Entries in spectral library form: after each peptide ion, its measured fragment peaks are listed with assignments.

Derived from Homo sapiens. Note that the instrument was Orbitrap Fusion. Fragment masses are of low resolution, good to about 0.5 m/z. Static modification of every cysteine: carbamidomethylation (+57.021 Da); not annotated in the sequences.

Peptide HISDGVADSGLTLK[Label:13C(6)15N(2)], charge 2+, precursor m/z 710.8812
129.08   7
136.07   8
137.08   22 y1-H2O
138.05   9
155.03   19 y1
175.03   7
178.10   15
185.10   9
187.10   9
200.15   5
215.17   6
223.14   100 a2
224.07   12
243.11   4
251.10   62 b2
252.12   8
268.16   10 y2
272.12   9
290.15   12
310.14   5 a3
331.19   7
341.08   5
369.23   18 y3
385.25   9
398.20   6
444.29   4
453.23   7 b4
454.18   6
461.20   6
480.23   5
482.23   4
499.23   6
532.23   5
539.34   8 y5
609.25   8 b6
626.37   18 y6
627.32   7 y6 isotope
680.17   5 b7
693.36   6
701.54   7
702.35   6
741.41   7 y7
795.42   6
796.43   6
812.38   15 y8
813.49   7 y8 isotope
903.30   5
939.37   12 b10
940.39   6 b10 isotope
968.50   19 y10
969.46   9 y10 isotope
998.51   4
1052.35   6 b11
1083.49   8 y11
1084.56   5 y11 isotope
1135.53   7 b12-H2O
1152.58   9 y12-H2O
1153.57   11 b12 or y12-NH3
1154.46   6
1170.53   71 y12
1171.52   41 y12 isotope
1172.54   4
1283.63   12 y13
1284.64   10 y13 isotope
Confidence in the match: confident, 99%

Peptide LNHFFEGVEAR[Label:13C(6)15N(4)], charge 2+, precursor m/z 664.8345
120.09   19 immonium F
129.13   10
136.10   37
137.14   16
143.11   14
155.09   10
158.09   9
159.09   17
167.15   9 y1-H2O
169.09   9
171.12   9
185.15   32 y1
186.09   42
187.09   10
203.15   21
214.12   14
217.09   12
226.07   10
231.10   14
235.05   13
252.15   13
256.16   40 y2
257.12   20
285.09   20
347.15   13 b3-H2O
348.14   32 b3-NH3
365.15   37 b3
366.16   9 b3 isotope
395.23   9
467.19   9 y4-NH3
484.25   10 y4
490.24   14
516.61   18
531.36   11
541.25   31 y5
542.27   11 y5 isotope
551.45   39 y9++
565.31   50
580.31   12
582.43   12
591.18   9
605.24   9
608.48   14 y10++
647.52   13
656.40   20
670.35   26 y6
732.30   14
733.29   14
782.31   11
807.37   13
817.37   86 y7
818.33   37 y7 isotope
918.37   10
929.38   12
964.38   100 y8
965.38   50 y8 isotope
975.37   13
976.35   20
1032.41   16
1101.45   19 y9
1102.47   10 y9 isotope
1115.45   17
1116.44   11
1139.44   9
Confidence in the match: confident, 99%